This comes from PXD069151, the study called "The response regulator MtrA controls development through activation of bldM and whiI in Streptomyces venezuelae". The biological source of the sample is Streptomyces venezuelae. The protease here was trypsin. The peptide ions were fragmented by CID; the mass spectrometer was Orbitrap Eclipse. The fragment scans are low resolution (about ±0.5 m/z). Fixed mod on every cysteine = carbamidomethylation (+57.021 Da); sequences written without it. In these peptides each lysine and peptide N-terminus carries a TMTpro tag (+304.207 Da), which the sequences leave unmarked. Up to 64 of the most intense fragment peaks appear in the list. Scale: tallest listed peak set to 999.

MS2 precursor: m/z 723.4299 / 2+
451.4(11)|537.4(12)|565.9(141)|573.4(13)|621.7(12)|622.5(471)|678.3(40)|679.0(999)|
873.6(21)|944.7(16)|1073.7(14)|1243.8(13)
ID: VIADAVAEGLIA (strong)
PTMs: only the fixed ones
Theoretical neutral mass: 1444.8462 Da
Intensity explained: 12%
Bond coverage: 5 of 11
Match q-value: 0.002
Protein match: Small ribosomal subunit protein uS2 (rpsB, A0A5P2CQV0)
Precursor neutral mass: 1444.845 Da
Order taken from the database: V1-V6, I11-A12
Fragment matches: 565.9 [b(9)^2] | 573.4 [y(6)] | 873.6 [b(6)] | 944.7 [b(7)] | 1073.7 [b(8)] | 1243.8 [b(10)]